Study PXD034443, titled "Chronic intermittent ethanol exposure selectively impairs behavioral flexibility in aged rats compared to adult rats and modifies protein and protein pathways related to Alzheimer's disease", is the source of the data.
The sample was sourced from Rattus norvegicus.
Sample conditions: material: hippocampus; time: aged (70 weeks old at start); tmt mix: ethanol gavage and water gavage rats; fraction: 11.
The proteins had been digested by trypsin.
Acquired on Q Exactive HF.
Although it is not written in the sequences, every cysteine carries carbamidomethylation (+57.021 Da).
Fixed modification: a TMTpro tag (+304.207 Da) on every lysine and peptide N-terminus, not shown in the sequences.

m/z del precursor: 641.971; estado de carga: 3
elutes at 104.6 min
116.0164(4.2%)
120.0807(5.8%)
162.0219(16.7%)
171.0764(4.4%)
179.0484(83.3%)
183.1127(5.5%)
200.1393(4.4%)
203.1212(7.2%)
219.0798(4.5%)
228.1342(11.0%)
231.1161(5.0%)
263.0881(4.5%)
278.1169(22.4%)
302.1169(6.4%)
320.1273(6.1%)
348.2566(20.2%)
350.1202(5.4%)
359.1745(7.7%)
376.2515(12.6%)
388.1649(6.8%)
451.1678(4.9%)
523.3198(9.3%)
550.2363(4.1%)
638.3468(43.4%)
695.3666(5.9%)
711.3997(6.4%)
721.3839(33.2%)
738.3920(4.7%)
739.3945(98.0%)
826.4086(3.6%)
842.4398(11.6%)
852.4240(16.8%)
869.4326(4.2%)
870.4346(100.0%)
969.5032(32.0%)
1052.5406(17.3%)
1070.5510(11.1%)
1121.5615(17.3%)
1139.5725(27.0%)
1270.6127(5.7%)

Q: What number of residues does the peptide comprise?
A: The peptide is 14 residues long.

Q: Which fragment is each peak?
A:
mz,ion
870.4346,b5+
739.3945,b4+
179.0484,y1+
638.3468,b3+
721.3839,b4-H2O+
969.5032,b6+
1139.5725,b8-H2O+
278.1169,y2+
348.2566,a1+
1052.5406,b7-H2O+
852.4240,b5-H2O+
376.2515,b1+
842.4398,a5+
1070.5510,b7+
228.1342,internal-VQ
523.3198,b2+
359.1745,internal-MVQ
203.1212,internal-MV-CO
388.1649,y3-H2O+
302.1169,internal-TSM-H2O
711.3997,a4+
320.1273,internal-TSM
120.0807,F immonium
1270.6127,b9-H2O+
350.1202,internal-SMM
231.1161,internal-MV
451.1678,internal-TSMM
263.0881,internal-MM
219.0798,internal-SM
200.1393,internal-VQ-CO

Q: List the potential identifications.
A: AFDTMVTSMMVQVC [very high]